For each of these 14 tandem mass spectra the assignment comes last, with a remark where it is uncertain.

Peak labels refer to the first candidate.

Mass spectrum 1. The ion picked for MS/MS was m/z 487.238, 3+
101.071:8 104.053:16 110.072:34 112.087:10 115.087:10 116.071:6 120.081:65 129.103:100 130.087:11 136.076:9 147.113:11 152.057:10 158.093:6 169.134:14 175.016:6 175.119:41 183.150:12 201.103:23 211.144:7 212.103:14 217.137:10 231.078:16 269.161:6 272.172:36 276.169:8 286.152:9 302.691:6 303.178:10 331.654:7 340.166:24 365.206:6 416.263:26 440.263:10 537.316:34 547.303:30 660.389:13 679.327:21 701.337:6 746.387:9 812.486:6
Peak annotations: y1 +R at 175.119, y2 +Q at 303.178, y3 +L at 416.263, y4 +M at 547.303, y5 +L at 660.389, y1-17 at 158.093, y2-17 at 286.152, b6-98 at 701.337, imm(Q) at 101.071, imm(M) at 104.053, imm(R-17) at 112.087
ID: KRS(ph)MSELMLQR picked at isotope +1
Certainty: 0.55
Alternative assignments: KRSMS(ph)ELMLQR picked at isotope +1, probability 0.45
These differ only in where the modification sits.
Protein's organism: Neurospora crassa

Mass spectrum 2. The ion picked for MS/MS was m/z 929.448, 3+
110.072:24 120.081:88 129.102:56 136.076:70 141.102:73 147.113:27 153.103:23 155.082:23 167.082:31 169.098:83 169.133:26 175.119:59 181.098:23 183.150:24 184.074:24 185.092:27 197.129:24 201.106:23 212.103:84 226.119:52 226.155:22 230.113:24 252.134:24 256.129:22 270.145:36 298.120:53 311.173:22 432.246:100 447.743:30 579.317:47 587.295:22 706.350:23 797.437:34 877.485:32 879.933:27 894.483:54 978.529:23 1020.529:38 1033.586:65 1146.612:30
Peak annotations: y1 +R at 175.119, y6 at 587.295, y8 +PL at 797.437, y9 +P at 894.483, y9^2 at 447.743, y11-98 at 1020.529, internal PGP at 252.134, internal TPG at 256.129, internal PNV at 311.173, imm(F) at 120.081
ID: FDTPGPLSENVLSPNVGS(ph)PPLGSNGPR picked at isotope +1
Certainty: 0.55
Alternative assignments: another sequence or form, probability 0.45

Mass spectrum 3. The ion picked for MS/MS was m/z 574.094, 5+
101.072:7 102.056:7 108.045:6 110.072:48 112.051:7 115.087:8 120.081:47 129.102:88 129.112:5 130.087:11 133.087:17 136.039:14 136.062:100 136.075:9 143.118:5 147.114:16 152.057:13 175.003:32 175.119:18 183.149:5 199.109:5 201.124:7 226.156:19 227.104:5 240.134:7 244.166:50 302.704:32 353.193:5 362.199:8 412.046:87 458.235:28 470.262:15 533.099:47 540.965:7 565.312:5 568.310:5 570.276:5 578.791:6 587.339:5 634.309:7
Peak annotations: y1 +K at 147.114, y2 +P at 244.166, y4 +PE at 470.262, b4 at 458.235, b6^2 +HK at 362.199, b10^2 at 570.276, b11^2 +Q at 634.309, y1-18 at 129.102, y1-17 at 130.087, y2-18 at 226.156, b2-17^2 at 120.081, b6-18^2 at 353.193, a1 at 129.112, imm(Q) at 101.072, imm(E) at 102.056, imm(H) at 110.072
ID: RVSDHKEESAQVSQKPKPS(ph)PVPEPK picked at isotope +2
Certainty: 0.60
Alternative assignments: RVSDHKEESAQVS(ph)QKPKPSPVPEPK picked at isotope +2, probability 0.25; another sequence or form, probability 0.15
These differ only in where the modification sits.
Protein's organism: Neurospora crassa

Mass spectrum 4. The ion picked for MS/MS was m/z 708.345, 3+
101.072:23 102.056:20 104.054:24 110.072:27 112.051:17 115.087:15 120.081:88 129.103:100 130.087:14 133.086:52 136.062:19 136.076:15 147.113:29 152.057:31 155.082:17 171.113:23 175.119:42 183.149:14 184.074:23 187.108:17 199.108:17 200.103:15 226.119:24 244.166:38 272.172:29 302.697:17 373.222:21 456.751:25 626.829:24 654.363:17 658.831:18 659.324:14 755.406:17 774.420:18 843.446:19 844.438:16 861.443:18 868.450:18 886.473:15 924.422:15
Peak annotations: y1 +R at 175.119, y2 +P at 272.172, y8 at 886.473, b6 at 774.420, b7 +S at 861.443, y8-18 at 868.450, b7-18 at 843.446, imm(E) at 102.056, imm(F) at 120.081
ID: LREVFESPPT(ph)PTTDLSPR picked at isotope +1
Certainty: 0.40
Alternative assignments: LREVFESPPTPTTDLS(ph)PR picked at isotope +1, probability 0.10; LREVFES(ph)PPTPTTDLSPR picked at isotope +1, probability 0.05; LREVFESPPTPTT(ph)DLSPR picked at isotope +1, probability 0.05; another sequence or form, probability 0.40
These differ only in where the modification sits.

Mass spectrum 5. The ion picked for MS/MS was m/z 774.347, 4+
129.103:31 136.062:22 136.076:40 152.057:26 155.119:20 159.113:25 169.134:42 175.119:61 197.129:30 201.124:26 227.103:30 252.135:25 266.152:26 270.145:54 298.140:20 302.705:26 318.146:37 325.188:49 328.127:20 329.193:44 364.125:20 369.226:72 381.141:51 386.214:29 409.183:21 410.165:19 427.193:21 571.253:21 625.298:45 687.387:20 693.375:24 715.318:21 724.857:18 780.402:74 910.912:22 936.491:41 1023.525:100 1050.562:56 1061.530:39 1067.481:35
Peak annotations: no ion series assigned
ID: no reliable match

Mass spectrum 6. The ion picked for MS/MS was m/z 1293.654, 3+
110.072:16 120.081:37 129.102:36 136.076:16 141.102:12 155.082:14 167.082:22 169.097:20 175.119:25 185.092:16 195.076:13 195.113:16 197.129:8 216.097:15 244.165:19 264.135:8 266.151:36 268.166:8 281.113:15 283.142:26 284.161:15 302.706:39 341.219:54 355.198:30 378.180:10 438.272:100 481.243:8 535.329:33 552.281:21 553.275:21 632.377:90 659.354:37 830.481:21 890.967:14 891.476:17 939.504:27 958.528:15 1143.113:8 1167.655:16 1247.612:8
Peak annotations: y2 +PK at 244.165, y3 +P at 341.219, y4 +P at 438.272, y5 +P at 535.329, y5^2 at 268.166, y6 +P at 632.377, y8 +PT at 830.481, y10 +GA at 958.528, y18^2 at 890.967, y19^2 +P at 939.504, b2 +NT at 216.097, y1-18 at 129.102, y24-98^2 at 1143.113, y25-17^2 at 1247.612, b5-18 at 481.243, b6-18 at 552.281, internal AP-28 at 141.102, internal PG at 155.082, internal PS-18 at 167.082, internal AP at 169.097, internal PS at 185.092, internal PP at 195.113, internal PPA at 266.151, internal PGQ at 283.142, internal PSV at 284.161, internal PSVA at 355.198, imm(F) at 120.081, y18^2+i at 891.476
ID: NTPSVAPLTSPFPGQPGIAS(ph)PPPAGPFQQGAPTPPPPPK picked at isotope +2
Certainty: 0.35
Alternative assignments: NTPSVAPLTS(ph)PFPGQPGIASPPPAGPFQQGAPTPPPPPK picked at isotope +2, probability 0.30; NTPS(ph)VAPLTSPFPGQPGIASPPPAGPFQQGAPTPPPPPK picked at isotope +2, probability 0.15; NTPSVAPLT(ph)SPFPGQPGIASPPPAGPFQQGAPTPPPPPK picked at isotope +2, probability 0.05; another sequence or form, probability 0.15
These differ only in where the modification sits.
Protein's organism: Neurospora crassa

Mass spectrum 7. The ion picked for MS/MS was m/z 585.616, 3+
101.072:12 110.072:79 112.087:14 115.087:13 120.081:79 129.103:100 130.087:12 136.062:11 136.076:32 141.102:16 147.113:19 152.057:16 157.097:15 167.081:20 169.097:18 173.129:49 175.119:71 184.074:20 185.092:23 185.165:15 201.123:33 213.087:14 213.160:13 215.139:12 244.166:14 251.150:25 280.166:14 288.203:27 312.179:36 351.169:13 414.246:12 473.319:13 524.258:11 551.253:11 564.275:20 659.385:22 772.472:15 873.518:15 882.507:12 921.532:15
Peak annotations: y1 +R at 175.119, y6 at 564.275, y7^2 +H at 351.169, y11-98^2 at 551.253, imm(H) at 110.072, imm(R-17) at 112.087, imm(F) at 120.081
ID: KLAELFS(ph)PSHGASSSR picked at isotope +1
Certainty: 0.50
Alternative assignments: KLAELFSPS(ph)HGASSSR picked at isotope +1, probability 0.20; another sequence or form, probability 0.30
These differ only in where the modification sits.

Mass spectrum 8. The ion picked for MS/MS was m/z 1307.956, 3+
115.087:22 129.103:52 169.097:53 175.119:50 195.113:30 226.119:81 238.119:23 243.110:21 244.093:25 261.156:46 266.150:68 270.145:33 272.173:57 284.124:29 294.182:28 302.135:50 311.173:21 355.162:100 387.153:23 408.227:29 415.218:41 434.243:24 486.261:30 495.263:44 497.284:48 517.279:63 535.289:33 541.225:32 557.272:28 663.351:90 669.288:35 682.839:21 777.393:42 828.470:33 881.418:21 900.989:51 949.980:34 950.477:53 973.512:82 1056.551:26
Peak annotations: y2 +NK at 261.156, y3 +F at 408.227, y4 +S at 495.263, y6 +PA at 663.351, y7 +N at 777.393, y9 +PV at 973.512, y12^2 +PIT(ph) at 682.839, y18^2 at 949.980, b5 at 557.272, y1-18 at 129.103, y10-98 at 1056.551, y18-98^2 at 900.989, b9-17 at 881.418, internal NAG at 243.110, internal PPA at 266.150, internal TPA at 270.145, internal PVN at 311.173, internal PQE at 355.162, internal PPAPA at 434.243, internal PPAPAT at 535.289, internal PAADAD at 541.225, y18^2+i at 950.477
ID: SNQNLNAGVTPAADADQPQEPPAPATPIT(ph)PVNPASFNK picked at isotope +2
Certainty: 0.70
Alternative assignments: SNQNLN(deam)AGVTPAADADQPQEPPAPATPIT(ph)PVNPASFNK picked at isotope +1, probability 0.10; another sequence or form, probability 0.20
The 1 Da shift has two readings: isotope or deamidation.

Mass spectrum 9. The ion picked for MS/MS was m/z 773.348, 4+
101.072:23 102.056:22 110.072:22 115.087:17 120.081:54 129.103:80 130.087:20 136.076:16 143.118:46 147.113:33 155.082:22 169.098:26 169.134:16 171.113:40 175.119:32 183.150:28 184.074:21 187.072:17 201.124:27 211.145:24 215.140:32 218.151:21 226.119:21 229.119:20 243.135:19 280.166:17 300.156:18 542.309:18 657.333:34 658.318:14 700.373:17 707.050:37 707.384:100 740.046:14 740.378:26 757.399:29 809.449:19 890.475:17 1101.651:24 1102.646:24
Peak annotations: y1 +R at 175.119, y6 at 542.309, y8 +GT at 700.373, y9 +G at 757.399, b2 +IG at 171.113, y9-17 at 740.378, a2 at 143.118, internal ELG at 300.156, imm(Q) at 101.072, imm(E) at 102.056, imm(Y) at 136.076
ID: IGSS(ph)GGGDAVDREYEQLM(ox)QELGGTGAAPAR picked at isotope +2
Certainty: 0.25
Alternative assignments: IGS(ph)SGGGDAVDREYEQLM(ox)QELGGTGAAPAR picked at isotope +2, probability 0.20; IGSSGGGDAVDREY(ph)EQLM(ox)QELGGTGAAPAR picked at isotope +2, probability 0.15; another sequence or form, probability 0.40
These differ only in where the modification sits.

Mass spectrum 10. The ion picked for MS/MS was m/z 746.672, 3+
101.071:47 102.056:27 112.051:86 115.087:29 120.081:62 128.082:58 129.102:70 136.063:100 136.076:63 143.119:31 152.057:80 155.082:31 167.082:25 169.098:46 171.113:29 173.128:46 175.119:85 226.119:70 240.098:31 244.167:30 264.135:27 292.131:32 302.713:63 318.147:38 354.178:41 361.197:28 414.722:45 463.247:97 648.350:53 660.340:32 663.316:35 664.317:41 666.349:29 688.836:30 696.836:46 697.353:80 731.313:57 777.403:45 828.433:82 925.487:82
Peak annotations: y1 +R at 175.119, y6 at 660.340, y8 +PA at 828.433, y8^2 at 414.722, y9 +P at 925.487, y9^2 at 463.247, imm(Q) at 101.071, imm(F) at 120.081
ID: TTS(ph)PGNSGGTGPFAPPAAASQQR picked at isotope +1
Certainty: 0.30
Alternative assignments: TTSPGNS(ph)GGTGPFAPPAAASQQR picked at isotope +1, probability 0.10; TT(ph)SPGNSGGTGPFAPPAAASQQR picked at isotope +1, probability 0.05; TTSPGNSGGT(ph)GPFAPPAAASQQR picked at isotope +1, probability 0.05; another sequence or form, probability 0.50
These differ only in where the modification sits.

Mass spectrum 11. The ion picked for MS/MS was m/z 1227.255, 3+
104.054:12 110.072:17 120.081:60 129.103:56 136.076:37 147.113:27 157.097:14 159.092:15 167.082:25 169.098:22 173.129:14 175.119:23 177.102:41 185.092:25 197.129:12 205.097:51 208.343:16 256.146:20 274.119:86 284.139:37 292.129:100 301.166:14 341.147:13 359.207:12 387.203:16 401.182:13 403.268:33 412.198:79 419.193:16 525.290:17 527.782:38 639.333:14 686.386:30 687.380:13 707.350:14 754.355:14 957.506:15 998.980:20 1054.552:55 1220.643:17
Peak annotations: y1 +K at 147.113, y4 +AGK at 403.268, y7 +PAD at 686.386, y10 +PSS at 957.506, y11 +P at 1054.552, y11^2 at 527.782, b2 +GF at 205.097, b3 +S at 292.129, y1-18 at 129.103, y13-18 at 1220.643, y21-98^2 at 998.980, b3-18 at 274.119, b4-18 at 387.203, a2 at 177.102, internal GV at 157.097, internal PS-18 at 167.082, internal PA at 169.098, internal PS at 185.092, internal VP at 197.129, internal PW-28 at 256.146, internal PW at 284.139, internal PWQ at 412.198, internal PSFS at 419.193, internal PWQIND at 754.355, imm(F) at 120.081, imm(W) at 159.092
ID: GFSLPWQINDGVLGVPSFSPSSS(ph)PSPPSSPADAGKK picked at isotope +2
Certainty: 0.20
Alternative assignments: GFSLPWQINDGVLGVPSFSPSSSPS(ph)PPSSPADAGKK picked at isotope +2, probability 0.15; GFSLPWQINDGVLGVPSFS(ph)PSSSPSPPSSPADAGKK picked at isotope +2, probability 0.10; GFSLPWQINDGVLGVPSFSPSS(ph)SPSPPSSPADAGKK picked at isotope +2, probability 0.05; another sequence or form, probability 0.50
These differ only in where the modification sits.

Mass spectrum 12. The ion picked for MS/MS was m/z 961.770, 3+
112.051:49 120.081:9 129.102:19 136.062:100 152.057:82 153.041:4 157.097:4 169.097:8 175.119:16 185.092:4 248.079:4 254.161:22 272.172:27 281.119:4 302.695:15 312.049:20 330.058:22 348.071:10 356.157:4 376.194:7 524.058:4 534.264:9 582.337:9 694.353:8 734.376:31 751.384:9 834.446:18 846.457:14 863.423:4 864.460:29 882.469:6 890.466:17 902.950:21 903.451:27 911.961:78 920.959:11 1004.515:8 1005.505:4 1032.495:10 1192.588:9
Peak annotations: y1 +R at 175.119, y4 +GGS at 376.194, y6 +SA at 534.264, y8 +SL at 734.376, y10 +GV at 890.466, y11 +N at 1004.515, y13 +ST at 1192.588, b7-98 at 751.384
ID: QTRPAS(ph)QPSNPSGNSTSTNGVSLSAGGSR picked at isotope +1
Certainty: 0.25
Alternative assignments: QTRPASQPS(ph)NPSGNSTSTNGVSLSAGGSR picked at isotope +1, probability 0.15; QTRPASQPSNPS(ph)GNSTSTNGVSLSAGGSR picked at isotope +1, probability 0.10; QTRPASQPSNPSGNS(ph)TSTNGVSLSAGGSR picked at isotope +1, probability 0.10; another sequence or form, probability 0.40
These differ only in where the modification sits.

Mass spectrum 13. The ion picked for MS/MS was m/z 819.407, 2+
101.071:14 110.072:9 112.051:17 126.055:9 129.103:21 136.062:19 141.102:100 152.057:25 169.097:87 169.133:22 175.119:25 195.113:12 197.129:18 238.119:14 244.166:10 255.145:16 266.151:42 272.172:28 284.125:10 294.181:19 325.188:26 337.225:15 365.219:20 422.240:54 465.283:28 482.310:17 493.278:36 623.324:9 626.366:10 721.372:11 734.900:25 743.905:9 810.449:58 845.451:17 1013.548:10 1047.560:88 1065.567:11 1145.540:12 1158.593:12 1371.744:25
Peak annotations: y1 +R at 175.119, y2 +P at 272.172, y4 +PL at 482.310, y6 +GS at 626.366, y8 +PS at 810.449, y11 +PAS(ph) at 1145.540, b2 +AP at 169.097, b3 +P at 266.151, b4 +V at 365.219, b5 +Q at 493.278, y2-17 at 255.145, y4-17 at 465.283, y11-98 at 1047.560, y14-98 at 1371.744, y15-98^2 at 734.900, a2 at 141.102, a4 at 337.225, internal PV-28 at 169.133, internal PP at 195.113, internal PV at 197.129, internal PPV at 294.181, internal PVQ at 325.188, internal PPVQ at 422.240, imm(Q) at 101.071
ID: APPVQPAS(ph)PSGSPLPR
Certainty: 0.99
Molecular formula: C69H113N20O24P
Protein's organism: Neurospora crassa
Peptide ends: one end was not made by the enzyme

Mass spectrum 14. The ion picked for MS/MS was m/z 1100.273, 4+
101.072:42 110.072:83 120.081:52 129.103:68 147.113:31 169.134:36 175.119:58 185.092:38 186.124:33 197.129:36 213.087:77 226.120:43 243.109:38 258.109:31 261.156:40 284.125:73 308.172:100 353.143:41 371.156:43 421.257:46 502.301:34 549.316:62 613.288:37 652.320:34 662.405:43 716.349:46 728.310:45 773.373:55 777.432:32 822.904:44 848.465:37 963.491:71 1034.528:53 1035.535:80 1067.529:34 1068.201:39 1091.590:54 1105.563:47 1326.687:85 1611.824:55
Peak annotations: y1 +K at 147.113, y2 +N at 261.156, y4 +QL at 502.301, y11 at 1326.687, y14 +PST at 1611.824, b3 +LGH at 308.172, b4 +L at 421.257, b5 +Q at 549.316, b6 +L at 662.405, b7 +D at 777.432, b8 +A at 848.465, b9 +D at 963.491, b10 +A at 1034.528, b11 +A at 1105.563, y1-18 at 129.103, b13-98^2 at 652.320, b14-98^2 at 716.349, b15-98^2 at 773.373, b16-98^2 at 822.904, internal PS at 185.092, internal PD at 213.087, internal PQ at 226.120, internal QN at 243.109, internal EQ at 258.109, internal PDA at 284.125, internal PDAS at 371.156, internal PDASLE at 613.288, imm(Q) at 101.072, imm(H) at 110.072, imm(F) at 120.081, b10+i at 1035.535
ID: LGHLQLDADAAS(ph)EQNVLPDASLEDTTPSTPQFSHLDQLNK picked at isotope +2
Certainty: 0.90
Molecular formula: C185H292N51O71P
Protein's organism: Neurospora crassa

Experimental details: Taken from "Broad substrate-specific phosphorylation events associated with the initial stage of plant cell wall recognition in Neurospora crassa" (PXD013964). Organism: Neurospora crassa. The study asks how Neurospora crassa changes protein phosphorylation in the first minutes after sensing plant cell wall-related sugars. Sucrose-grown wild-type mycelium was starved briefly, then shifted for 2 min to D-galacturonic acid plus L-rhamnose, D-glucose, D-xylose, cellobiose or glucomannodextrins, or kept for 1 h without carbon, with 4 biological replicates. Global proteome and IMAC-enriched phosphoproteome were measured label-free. The enzyme used for digestion was trypsin. The mass spectrometer used for acquisition was Q Exactive.